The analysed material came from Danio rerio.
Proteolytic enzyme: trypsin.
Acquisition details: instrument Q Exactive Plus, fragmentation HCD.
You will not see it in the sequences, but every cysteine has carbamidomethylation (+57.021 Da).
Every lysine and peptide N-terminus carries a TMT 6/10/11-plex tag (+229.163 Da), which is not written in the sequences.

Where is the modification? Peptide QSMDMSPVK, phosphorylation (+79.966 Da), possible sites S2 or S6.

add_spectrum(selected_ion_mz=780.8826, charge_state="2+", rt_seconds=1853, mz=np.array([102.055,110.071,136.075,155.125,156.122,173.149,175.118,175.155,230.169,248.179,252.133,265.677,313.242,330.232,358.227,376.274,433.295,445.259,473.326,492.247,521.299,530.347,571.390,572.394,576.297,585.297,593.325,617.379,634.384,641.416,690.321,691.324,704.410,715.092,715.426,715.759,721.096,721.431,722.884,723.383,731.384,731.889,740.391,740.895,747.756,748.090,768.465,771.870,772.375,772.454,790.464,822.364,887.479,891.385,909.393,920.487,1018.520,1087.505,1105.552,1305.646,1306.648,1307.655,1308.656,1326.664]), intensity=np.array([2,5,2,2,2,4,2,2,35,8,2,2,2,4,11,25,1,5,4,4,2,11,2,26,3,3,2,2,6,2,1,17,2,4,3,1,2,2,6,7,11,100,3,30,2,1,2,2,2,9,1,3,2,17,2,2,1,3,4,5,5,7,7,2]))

S6 is the modified position, so the peptide reads QSMDMS[+79.9663]PVK. b2 at 445.259, b3 at 576.297 and b4 at 691.324 can be explained by S6 but not by S2.

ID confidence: 99%
Labelled peaks: 230.169 tag ion; 330.232 a1; 358.227 b1; 376.274 y1; 445.259 b2; 572.394 y3; 576.297 b3; 641.416 y4-H3PO4; 691.324 b4; 731.889 precursor-H3PO4++; 771.870 precursor-H2O++; 772.375 precursor-H2O++ isotope; 772.454 y5-H3PO4; 822.364 b5; 887.479 y6-H3PO4; 891.385 b6-H3PO4; 1018.520 y7-H3PO4; 1087.505 b8-H3PO4; 1105.552 y8-H3PO4